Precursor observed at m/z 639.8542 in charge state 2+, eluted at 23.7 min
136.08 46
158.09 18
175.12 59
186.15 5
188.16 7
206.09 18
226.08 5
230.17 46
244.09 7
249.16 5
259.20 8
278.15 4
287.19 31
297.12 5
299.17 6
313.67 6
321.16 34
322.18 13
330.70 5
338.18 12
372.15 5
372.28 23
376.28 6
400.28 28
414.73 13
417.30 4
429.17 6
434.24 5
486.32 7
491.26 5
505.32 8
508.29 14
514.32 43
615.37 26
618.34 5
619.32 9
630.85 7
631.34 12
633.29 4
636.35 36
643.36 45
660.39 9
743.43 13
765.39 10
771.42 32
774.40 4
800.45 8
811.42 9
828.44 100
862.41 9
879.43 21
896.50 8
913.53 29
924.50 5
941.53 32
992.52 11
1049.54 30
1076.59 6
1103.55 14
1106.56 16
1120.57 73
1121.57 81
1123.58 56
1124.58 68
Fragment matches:
y1 +R: 175.12
y2 +Y: 338.18
y4 +GL: 508.29
y5 +Q: 636.35
y6 +E: 765.39
y7 +N: 879.43
y8 +I: 992.52
b1 +[TMT6plex]-G: 287.19
b2 +I: 400.28
b3 +N: 514.32
b4 +E: 643.36
b5 +Q: 771.42
b6 +G: 828.44
b7 +L: 941.53
y1-NH3: 158.09
y2-NH3: 321.16
y3-NH3: 434.24
y4-NH3: 491.26
y5-NH3: 619.32
y7-NH3: 862.41
b6-NH3: 811.42
b7-NH3: 924.50
a1: 259.20
a2: 372.28
a3: 486.32
a4: 615.37
a5: 743.43
a6: 800.45
a7: 913.53
p-H2O²⁺: 630.85
p-NH3²⁺: 631.34
int. NE-H2O: 226.08
int. NE: 244.09
int. QGL: 299.17
int. NEQ: 372.15
int. NEQG: 429.17
Imm-Y: 136.08
intact tag: 230.17
Putative peptide: [TMT6plex]-GINEQGLYR
ID confidence: 99%
Modifications: a TMT 6/10/11-plex tag on the N-terminus | Chemical formula: C53[13C]4H92N15[15N]O17 | Calculated monoisotopic mass: 1277.6931 Da | Error: +0.6 ppm | Intensity explained: 64% | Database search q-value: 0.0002 | Neutral mass: 1277.694 Da

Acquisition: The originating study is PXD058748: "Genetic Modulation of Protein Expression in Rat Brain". Material from Rattus norvegicus was analysed. Sample conditions: material: whole brain. The proteins were cleaved with trypsin. Mass spectrometer Orbitrap Fusion, fragmentation HCD.